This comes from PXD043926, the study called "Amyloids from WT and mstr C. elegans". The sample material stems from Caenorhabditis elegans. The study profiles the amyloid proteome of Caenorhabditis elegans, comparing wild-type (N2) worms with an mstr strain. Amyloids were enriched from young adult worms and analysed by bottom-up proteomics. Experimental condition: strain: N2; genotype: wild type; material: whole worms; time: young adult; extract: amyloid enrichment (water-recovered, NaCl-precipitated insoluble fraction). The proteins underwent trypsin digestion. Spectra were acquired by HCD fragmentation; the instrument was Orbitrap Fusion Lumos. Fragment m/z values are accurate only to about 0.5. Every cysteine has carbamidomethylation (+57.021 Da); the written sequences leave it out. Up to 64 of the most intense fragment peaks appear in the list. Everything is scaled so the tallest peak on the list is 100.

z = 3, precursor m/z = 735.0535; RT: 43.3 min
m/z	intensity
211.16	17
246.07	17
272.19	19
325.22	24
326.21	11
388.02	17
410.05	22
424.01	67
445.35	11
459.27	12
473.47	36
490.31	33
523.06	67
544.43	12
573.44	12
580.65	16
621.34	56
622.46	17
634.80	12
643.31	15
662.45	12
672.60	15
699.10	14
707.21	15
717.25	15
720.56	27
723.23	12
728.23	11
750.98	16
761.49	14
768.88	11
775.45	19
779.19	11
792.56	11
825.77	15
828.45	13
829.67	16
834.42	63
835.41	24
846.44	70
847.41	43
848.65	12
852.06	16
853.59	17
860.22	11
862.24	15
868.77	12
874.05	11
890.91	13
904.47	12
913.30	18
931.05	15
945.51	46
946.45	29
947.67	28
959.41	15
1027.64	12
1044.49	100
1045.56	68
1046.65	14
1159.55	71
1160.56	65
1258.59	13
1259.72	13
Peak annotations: [(272.19, "y2"), (490.31, "y4"), (621.34, "y5"), (834.42, "y7"), (1044.49, "y9"), (1159.55, "y10"), (1258.59, "y11"), (662.45, "b5"), (775.45, "b6"), (846.44, "b7"), (424.01, "b7++"), (945.51, "b8"), (473.47, "b8++"), (828.45, "b7-H2O"), (246.07, "a2 or y4++"), (523.06, "b9++ or y9++"), (580.65, "y10++ or b10++"), (622.46, "y5 M+1"), (835.41, "y7 M+1"), (847.41, "b7 M+1"), (946.45, "b8 M+1"), (1045.56, "y9 M+1"), (1160.56, "y10 M+1"), (1259.72, "y11 M+1")]
Candidates:
1. CIKPYLAVVDPLNVMSMPR (prob. 99%)
PTMs: only the fixed ones
Elemental formula: C98H163N25O26S3
Theoretical neutral mass: 2202.1363 Da
Matched intensity: 62%
Bonds covered: 10 of 18
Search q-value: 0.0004
From protein: Hydroxyacid-oxoacid transhydrogenase, mitochondrial (hphd-1, Q9U2M4)
Protein positions: 212-230
Observed mass: 2202.139 Da